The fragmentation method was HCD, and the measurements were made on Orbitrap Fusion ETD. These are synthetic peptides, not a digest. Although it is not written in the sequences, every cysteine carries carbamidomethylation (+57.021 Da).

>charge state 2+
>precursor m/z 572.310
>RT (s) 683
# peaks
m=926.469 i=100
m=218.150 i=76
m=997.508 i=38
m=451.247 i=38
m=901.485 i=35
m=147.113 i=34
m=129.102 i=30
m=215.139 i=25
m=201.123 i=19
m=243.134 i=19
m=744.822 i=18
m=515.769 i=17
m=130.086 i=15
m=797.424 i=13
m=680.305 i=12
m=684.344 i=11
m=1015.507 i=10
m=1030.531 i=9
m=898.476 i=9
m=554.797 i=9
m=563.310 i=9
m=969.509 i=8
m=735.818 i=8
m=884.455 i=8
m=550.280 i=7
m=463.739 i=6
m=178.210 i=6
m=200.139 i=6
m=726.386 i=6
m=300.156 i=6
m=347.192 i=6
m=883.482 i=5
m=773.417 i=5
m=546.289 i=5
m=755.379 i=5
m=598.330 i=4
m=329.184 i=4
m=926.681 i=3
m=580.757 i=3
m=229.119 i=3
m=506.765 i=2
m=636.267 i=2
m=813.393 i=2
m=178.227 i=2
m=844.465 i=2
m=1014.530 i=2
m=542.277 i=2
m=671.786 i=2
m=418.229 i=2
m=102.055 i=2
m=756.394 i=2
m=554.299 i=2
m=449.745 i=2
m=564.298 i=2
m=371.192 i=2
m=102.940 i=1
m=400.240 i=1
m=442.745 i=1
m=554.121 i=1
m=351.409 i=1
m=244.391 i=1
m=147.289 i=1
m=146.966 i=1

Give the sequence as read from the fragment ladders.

The precursor, m/z 572.310 with charge state 2+, has neutral mass 1142.605 Da.

y ions in order from the C-terminus, measured from water plus a proton (19.018):
y1 147.113: +128.095 = K
y2 218.150: +71.037 = A
y3 347.192: +129.042 = E
y4 418.229: +71.037 = A
y ion 546.289: +128.060 = perhaps Q, or A + G (order unknown)
y ion 844.465: +298.176 = an unresolved gap
y ion 901.485: +57.020 = G
y ion 1030.531: +129.046 = E
How far from the last y ion to MH+? 113.08 = L/I

b ions in order from the N-terminus, measured from a proton (1.007):
b2 243.134: +242.127 = perhaps E + L/I, or K + N (order unknown)
b3 300.156: +57.022 = G
b4 371.192: +71.036 = A
b6 598.330: +227.138 = perhaps A + R, or L/I + N, or Q + V (order unknown)
b ion 726.386: +128.056 = perhaps Q, or A + G (order unknown)
b ion 797.424: +71.038 = A
b ion 926.469: +129.045 = E
b ion 997.508: +71.039 = A
Step from the final b ion to the whole peptide (MH+ - H2O): 128.09 = K

From these steps alone: LEGA{227.138}{128.056}AEAK. L is written for L/I.

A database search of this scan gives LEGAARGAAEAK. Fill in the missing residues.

The gap of 227.138 is AR, calculated 227.138.
The gap of 128.056 is GA, calculated 128.059.
Peptide mass: 1142.604 Da (calculated).

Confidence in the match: confident
Annotation:
- 147.113: y1
- 218.150: y2
- 347.192: y3
- 418.229: y4
- 546.289: y6
- 844.465: y9
- 901.485: y10
- 451.247: y10^2
- 1030.531: y11
- 515.769: y11^2
- 243.134: b2
- 300.156: b3
- 371.192: b4
- 598.330: b6
- 726.386: b8
- 797.424: b9
- 926.469: b10
- 463.739: b10^2
- 997.508: b11
- 129.102: y1-H2O
- 130.086: y1-NH3
- 200.139: y2-H2O
- 201.123: y2-NH3
- 329.184: y3-H2O
- 756.394: y8-NH3
- 883.482: y10-H2O
- 884.455: y10-NH3
- 506.765: y11-H2O^2
- 215.139: a2
- 898.476: a10
- 969.509: a11
- 563.310: precursor-H2O^2
- 102.055: E immonium